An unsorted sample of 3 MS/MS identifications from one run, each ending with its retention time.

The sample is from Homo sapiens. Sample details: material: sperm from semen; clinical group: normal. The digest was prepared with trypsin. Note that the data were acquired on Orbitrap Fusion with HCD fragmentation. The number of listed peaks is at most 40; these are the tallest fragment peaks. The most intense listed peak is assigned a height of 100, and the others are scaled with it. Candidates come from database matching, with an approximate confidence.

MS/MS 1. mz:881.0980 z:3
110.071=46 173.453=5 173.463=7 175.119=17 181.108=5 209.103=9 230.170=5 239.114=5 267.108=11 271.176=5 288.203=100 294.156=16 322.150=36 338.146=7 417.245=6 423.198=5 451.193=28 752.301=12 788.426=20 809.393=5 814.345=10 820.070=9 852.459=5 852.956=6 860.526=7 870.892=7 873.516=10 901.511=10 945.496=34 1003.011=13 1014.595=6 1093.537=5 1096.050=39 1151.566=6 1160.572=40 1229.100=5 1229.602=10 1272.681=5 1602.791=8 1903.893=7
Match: [+42.0106]-AAHEWDWFQREELIGQISDIR
Probability correct: 99%
Marked peaks: 288.203 = y2 | 110.071 = immonium H | 1160.572 = y18(2+) | 1096.050 = y17(2+) | 322.150 = b3 | 945.496 = y15(2+) | 451.193 = b4 | 788.426 = y7 | 175.119 = y1 | 294.156 = a3 | 1003.011 = y16(2+) | 752.301 = b6 | 267.108 = internal HE | 814.345 = b12(2+) | 1229.602 = y19(2+)+i | 901.511 = y8 | 209.103 = internal AH | 870.892 = b13(2+) | 338.146 = internal AHE | 1014.595 = y9 | 852.956 = y14(2+)+i | 1151.566 = y18-H2O(2+) | 852.459 = y14(2+) | 239.114 = internal HE-CO | 423.198 = a4 | 1229.100 = y19(2+) | 181.108 = internal AH-CO | 1272.681 = y11 | 271.176 = y2-NH3
Retention time: 33.2 min

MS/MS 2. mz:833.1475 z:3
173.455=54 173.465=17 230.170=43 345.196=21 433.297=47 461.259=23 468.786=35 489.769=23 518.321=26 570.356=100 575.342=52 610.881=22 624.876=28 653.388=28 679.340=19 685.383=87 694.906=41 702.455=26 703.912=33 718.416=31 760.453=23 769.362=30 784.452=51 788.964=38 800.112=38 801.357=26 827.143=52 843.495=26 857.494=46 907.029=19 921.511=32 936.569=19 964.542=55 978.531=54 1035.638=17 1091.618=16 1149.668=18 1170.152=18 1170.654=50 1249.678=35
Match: [+229.1629]-DK[+229.1629]PHVNVGTIGHVDHGK[+229.1629]
Probability correct: 99%
Marked peaks: 570.356 = y3 | 685.383 = y4 | 964.542 = b14(2+) | 978.531 = y7 | 827.143 = parent-H2O(3+) | 575.342 = b6(2+) | 784.452 = y5 | 433.297 = y2 | 857.494 = b12(2+) | 230.170 = tag ion | 694.906 = b9-H2O(2+) | 788.964 = b11(2+) | 1249.678 = y10 | 468.786 = b4(2+) | 703.912 = b9(2+) | 921.511 = y6 | 718.416 = y16(3+) | 653.388 = b8(2+) | 624.876 = b7(2+) | 518.321 = b5(2+) | 702.455 = b2 | 461.259 = y6(2+) | 489.769 = y7(2+) | 760.453 = b10(2+) | 345.196 = b1 | 936.569 = b4 | 907.029 = b13(2+) | 1149.668 = b6 | 1035.638 = b5 | 1091.618 = y8
Retention time: 15.2 min

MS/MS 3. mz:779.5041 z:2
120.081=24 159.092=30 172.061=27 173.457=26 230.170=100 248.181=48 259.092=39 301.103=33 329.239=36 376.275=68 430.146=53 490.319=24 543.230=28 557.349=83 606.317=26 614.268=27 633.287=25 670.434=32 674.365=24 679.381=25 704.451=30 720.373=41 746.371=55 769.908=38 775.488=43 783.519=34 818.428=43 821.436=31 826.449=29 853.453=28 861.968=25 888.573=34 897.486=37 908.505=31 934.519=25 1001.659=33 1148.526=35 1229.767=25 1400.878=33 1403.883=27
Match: [+229.1629]-VLDIIATINK[+229.1629]
Probability correct: 99%
Marked peaks: 230.170 = tag ion | 557.349 = b3 | 376.275 = y1 | 775.488 = y5 | 329.239 = b1 | 783.519 = b5 | 888.573 = y6 | 1001.659 = y7 | 670.434 = b4 | 704.451 = y4 | 1229.767 = y9 | 490.319 = y2
Retention time: 34.4 min